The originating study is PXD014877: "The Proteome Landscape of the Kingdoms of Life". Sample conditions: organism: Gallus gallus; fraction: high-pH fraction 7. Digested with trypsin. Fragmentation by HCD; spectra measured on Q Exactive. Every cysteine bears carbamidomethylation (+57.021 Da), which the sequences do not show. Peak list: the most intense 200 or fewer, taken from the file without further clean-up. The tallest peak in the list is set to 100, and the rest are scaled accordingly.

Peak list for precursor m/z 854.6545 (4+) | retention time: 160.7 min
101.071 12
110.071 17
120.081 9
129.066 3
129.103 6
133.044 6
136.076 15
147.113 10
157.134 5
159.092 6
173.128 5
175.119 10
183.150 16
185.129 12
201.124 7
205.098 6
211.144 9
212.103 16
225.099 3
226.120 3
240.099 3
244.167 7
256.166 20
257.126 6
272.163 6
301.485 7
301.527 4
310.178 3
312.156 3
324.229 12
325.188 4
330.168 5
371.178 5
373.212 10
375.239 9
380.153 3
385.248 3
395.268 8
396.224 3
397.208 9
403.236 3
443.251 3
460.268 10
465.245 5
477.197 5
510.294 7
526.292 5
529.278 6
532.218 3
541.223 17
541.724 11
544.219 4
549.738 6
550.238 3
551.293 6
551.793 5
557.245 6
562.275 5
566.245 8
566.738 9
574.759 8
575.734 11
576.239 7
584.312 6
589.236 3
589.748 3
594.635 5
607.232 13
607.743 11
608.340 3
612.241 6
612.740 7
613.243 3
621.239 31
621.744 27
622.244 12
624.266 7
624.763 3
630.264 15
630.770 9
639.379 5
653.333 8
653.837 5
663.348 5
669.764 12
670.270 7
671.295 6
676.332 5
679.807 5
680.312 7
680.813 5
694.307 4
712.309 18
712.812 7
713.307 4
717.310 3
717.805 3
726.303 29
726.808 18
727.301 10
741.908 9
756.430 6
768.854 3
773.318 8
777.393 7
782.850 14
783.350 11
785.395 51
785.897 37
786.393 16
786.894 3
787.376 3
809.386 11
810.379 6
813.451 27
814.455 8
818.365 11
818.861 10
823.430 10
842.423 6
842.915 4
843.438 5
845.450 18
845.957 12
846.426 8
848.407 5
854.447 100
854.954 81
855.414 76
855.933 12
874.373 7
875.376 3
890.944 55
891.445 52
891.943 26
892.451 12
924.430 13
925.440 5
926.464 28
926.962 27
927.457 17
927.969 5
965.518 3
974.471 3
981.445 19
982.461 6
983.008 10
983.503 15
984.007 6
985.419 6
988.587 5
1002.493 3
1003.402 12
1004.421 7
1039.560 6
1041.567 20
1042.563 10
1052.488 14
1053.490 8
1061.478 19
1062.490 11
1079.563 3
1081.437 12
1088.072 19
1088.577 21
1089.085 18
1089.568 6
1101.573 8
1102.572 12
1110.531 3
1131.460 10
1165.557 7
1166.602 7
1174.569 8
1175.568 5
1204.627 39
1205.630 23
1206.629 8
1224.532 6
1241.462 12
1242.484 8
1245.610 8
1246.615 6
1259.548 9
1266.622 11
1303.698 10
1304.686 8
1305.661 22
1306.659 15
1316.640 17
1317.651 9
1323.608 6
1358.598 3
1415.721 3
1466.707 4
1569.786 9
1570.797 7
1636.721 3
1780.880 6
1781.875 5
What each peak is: y1 = 175.119 | y3 = 460.268 | y6 = 809.386 | y7 = 924.430 | y8 = 1061.478 | y9 = 1174.569 | y10 = 1245.610 | y11 = 1316.640 | y12 = 1415.721 | y14 = 1569.786 | y14^2+ = 785.395 | y15^2+ = 842.423 | y16 = 1780.880 | y16^2+ = 890.944 | y17^2+ = 926.464 | y18^2+ = 983.008 | y19^2+ = 1039.560 | y20^2+ = 1088.072 | b2 = 225.099 | b5 = 562.275 | b8^2+ = 477.197 | b9 = 1081.437 | b9^2+ = 541.223 | b10 = 1241.462 | b10^2+ = 621.239 | b11^2+ = 669.764 | b12^2+ = 726.303 | b13^2+ = 782.850 | b14^2+ = 818.365 | y20-NH3^2+ = 1079.563 | b9-H2O^2+ = 532.218 | b10-H2O^2+ = 612.241 | b12-H2O^2+ = 717.310 | AAI internal = 256.166 | PLL internal = 324.229 | PGVA internal = 325.188 | CPL internal = 371.178 | PLLA internal = 395.268 | LAPN internal = 396.224 | PNPGV internal = 465.245 | imm(Q) = 101.071 | imm(H) = 110.071 | imm(C(cam)) = 133.044 | imm(Y) = 136.076 | imm(W) = 159.092 | b9^2+ isotope = 541.724 | b10-H2O^2+ isotope = 612.740 | b10-H2O^2+ 2nd isotope = 613.243 | b10^2+ isotope = 621.744 | b10^2+ 2nd isotope = 622.244 | b11^2+ isotope = 670.270 | b12-H2O^2+ isotope = 717.805 | b12^2+ isotope = 726.808 | b13^2+ isotope = 783.350 | y14^2+ isotope = 785.897 | y14^2+ 2nd isotope = 786.393 | y14^2+ 3rd isotope = 786.894 | b14^2+ isotope = 818.861 | y16^2+ isotope = 891.445 | y16^2+ 2nd isotope = 891.943 | y16^2+ 3rd isotope = 892.451 | y7 isotope = 925.440 | y17^2+ isotope = 926.962 | y17^2+ 2nd isotope = 927.457 | y18^2+ isotope = 983.503 | y18^2+ 2nd isotope = 984.007 | y8 isotope = 1062.490 | y20^2+ isotope = 1088.577 | y20^2+ 2nd isotope = 1089.085 | y9 isotope = 1175.568 | y10 isotope = 1246.615 | y11 isotope = 1317.651 | y14 isotope = 1570.797 | y16 isotope = 1781.875
What it could be:
1. HSTVHM[Oxidation]DEQCPLLAPNPGVAAIHDYADWVR - 99%
PTMs: oxidation on M6 | Formula: C149H223N43O46S2 | Calculated monoisotopic mass: 3414.5874 Da | Precursor error: +0.4 ppm | Backbone bonds with an ion: 20 of 29 | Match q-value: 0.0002 | Protein: Nuclear pore complex protein Nup98-Nup96 (NUP98, A0A8V0XI70) | Organism: Gallus gallus | Precursor neutral mass: 3414.589 Da | Order taken from the database: H1-S2, T3-H5, M6-E8, P17-G18, Y25-D27, W28-V29
Likely interfering peptide: YDHQTQTEQQVYDIGFVLSYK (3+, m/z 854.75): y1 = 147.113 | y2 = 310.178 | y3 = 397.208 | y4 = 510.294 | b4 = 544.219 | y6 = 756.430 | b6 = 773.318 | y7 = 813.451 | b7 = 874.373 | y9 = 1041.567 | y10 = 1204.627 | y11 = 1303.698 | b11 = 1358.598